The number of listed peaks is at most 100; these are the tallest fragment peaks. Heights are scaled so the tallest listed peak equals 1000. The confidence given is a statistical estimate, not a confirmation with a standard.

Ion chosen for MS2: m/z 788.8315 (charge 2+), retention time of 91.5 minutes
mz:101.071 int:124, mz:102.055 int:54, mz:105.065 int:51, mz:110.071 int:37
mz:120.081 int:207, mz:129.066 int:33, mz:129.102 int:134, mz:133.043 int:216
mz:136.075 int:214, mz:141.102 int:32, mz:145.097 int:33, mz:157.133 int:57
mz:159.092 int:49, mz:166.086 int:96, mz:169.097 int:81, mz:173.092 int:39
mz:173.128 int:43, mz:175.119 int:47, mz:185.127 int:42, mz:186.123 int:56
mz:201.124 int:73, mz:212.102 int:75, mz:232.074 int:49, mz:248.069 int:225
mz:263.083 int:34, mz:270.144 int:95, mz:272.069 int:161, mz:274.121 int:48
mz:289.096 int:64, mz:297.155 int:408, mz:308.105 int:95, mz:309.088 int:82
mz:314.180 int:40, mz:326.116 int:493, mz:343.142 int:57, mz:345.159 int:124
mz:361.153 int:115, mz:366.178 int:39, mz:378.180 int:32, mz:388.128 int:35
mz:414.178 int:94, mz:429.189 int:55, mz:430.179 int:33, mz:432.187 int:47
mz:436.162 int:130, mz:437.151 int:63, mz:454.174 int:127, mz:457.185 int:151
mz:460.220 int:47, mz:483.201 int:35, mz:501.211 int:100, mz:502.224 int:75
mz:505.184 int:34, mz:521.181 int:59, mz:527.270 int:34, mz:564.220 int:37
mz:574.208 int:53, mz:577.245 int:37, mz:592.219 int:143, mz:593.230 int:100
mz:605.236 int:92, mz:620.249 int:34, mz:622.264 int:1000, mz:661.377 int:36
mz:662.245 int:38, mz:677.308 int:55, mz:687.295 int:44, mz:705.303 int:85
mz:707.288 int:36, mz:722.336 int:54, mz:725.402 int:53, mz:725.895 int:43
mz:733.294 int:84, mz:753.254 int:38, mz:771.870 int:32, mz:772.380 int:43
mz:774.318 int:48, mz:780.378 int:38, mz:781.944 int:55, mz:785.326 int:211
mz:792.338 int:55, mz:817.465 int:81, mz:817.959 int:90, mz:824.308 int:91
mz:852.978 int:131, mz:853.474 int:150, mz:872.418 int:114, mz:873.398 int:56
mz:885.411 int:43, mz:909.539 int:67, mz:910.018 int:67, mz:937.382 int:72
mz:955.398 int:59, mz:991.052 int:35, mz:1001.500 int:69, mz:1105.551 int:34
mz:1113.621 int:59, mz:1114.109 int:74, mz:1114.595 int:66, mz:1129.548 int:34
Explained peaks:
m/z 166.086: y1 +F
m/z 326.116: y2 +C(+57.02)
m/z 454.174: y3 +Q
m/z 622.264: y5 +PA
m/z 785.326: y6 +Y
m/z 248.069: b2 +SC(+57.02)
m/z 361.153: b3 +I
m/z 521.181: b4 +C(+57.02)
m/z 592.219: b5 +A
m/z 705.303: b6 +L
m/z 792.338: b7 +S
m/z 955.398: b8 +Y
m/z 308.105: y2-H2O
m/z 436.162: y3-H2O
m/z 437.151: y3-NH3
m/z 605.236: y5-NH3
m/z 343.142: b3-H2O
m/z 574.208: b5-H2O
m/z 687.295: b6-H2O
m/z 774.318: b7-H2O
m/z 937.382: b8-H2O
m/z 677.308: a6
m/z 297.155: internal PAQ
m/z 345.159: internal IC(+57.02)A
m/z 432.187: internal C(+57.02)ALS
m/z 457.185: internal PAQC(+57.02)
m/z 460.220: internal YPAQ
m/z 505.184: internal C(+57.02)IC(+57.02)A
m/z 101.071: imm Q
m/z 120.081: imm F
m/z 133.043: imm C(cam)
m/z 136.075: imm Y
Peptide: SC(+57.02)IC(+57.02)ALSYPAQC(+57.02)F (0.99)
Bond coverage: 10 of 12 | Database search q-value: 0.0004 | Precursor neutral mass: 1575.648 Da | Cleavage: one end was not made by the enzyme | Order not shown by the fragments: S1-C2, P9-A10

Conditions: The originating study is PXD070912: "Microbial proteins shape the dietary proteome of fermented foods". Sample conditions: material: tempeh; extract: SDS lysate, S-Trap tryptic peptides. Digest: trypsin. MS/MS on Orbitrap Exploris 480, fragmentation by HCD.